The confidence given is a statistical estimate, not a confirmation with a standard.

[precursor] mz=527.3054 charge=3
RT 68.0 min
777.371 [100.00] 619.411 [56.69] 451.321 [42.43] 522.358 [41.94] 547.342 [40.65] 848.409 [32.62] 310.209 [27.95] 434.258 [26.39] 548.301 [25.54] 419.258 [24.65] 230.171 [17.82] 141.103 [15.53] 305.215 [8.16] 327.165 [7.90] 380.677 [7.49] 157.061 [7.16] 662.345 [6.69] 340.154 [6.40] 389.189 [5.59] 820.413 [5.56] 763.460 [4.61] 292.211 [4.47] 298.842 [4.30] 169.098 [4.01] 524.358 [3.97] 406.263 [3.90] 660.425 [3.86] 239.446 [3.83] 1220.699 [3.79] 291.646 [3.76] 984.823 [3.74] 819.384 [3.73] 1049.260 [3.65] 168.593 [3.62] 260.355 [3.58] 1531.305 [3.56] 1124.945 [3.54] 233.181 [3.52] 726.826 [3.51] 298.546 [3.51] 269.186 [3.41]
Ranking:
- (tmtpro)-NENDAIPAK(tmtpro) (prob. 0.99)
Formula: C56[13C]14H116N14[15N]4O22 | Calculated mass: 1578.8863 Da | Mass error: +5.1 ppm | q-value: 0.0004 | Precursor neutral mass: 1578.894 Da | Order not shown by the fragments: none
What each peak is: 777.37 = b4, 619.41 = y3, 451.32 = y1, 522.36 = y2, 848.41 = b5, 310.21 = y3^2+, 548.30 = b2, 419.26 = b1, 141.10 = int. PA-CO, 305.22 = tag ion, 662.35 = b3, 820.41 = a5, 169.10 = int. PA

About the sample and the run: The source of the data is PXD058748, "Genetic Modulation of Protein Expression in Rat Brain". Sample: Rattus norvegicus. Sample details: material: whole brain. Digest: trypsin. Instrument: Orbitrap Fusion; fragmentation: HCD.